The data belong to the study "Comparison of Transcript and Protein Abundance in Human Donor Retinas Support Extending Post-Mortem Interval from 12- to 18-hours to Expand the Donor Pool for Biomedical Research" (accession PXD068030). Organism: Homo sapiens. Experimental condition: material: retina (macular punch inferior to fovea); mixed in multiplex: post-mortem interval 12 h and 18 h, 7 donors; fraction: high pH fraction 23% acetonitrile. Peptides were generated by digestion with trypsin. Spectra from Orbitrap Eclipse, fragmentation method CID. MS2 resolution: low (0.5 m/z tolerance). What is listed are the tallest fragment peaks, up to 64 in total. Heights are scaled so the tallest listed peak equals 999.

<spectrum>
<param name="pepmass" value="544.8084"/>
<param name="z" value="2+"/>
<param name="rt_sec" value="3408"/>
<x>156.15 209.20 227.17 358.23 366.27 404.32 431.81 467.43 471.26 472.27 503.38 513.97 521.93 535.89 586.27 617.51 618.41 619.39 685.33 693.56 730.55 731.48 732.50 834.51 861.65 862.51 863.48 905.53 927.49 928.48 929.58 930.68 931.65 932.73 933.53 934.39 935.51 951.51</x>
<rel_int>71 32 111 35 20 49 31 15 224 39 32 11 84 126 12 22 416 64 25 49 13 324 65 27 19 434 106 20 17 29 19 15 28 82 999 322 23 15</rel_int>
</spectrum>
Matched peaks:
156.15: y1 +H
227.17: y2 +A
358.23: y3 +M
471.26: y4 +L
685.33: y6 +VD
404.32: b1 +(tmtpro)-V
503.38: b2 +V
618.41: b3 +D
731.48: b4 +L
862.51: b5 +M
933.53: b6 +A
209.20: y2-H2O
834.51: a5
535.89: precursor-H2O++
472.27: y4 M+1
619.39: b3 M+1
732.50: b4 M+1
863.48: b5 M+1
934.39: b6 M+1
Candidate peptides:
1) (tmtpro)-VVDLMAH (99%)
Mods: a TMTpro tag on the N-terminus | Chemical formula: C42[13C]7H82N10[15N]2O13S | Theoretical neutral mass: 1087.6021 Da | Error: +0.2 ppm | Intensity explained: 87% | Bonds covered: 6 of 6 | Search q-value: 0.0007 | Species: Homo sapiens | Peptide ends: one end was not made by the enzyme | Residues whose order the peaks leave open: none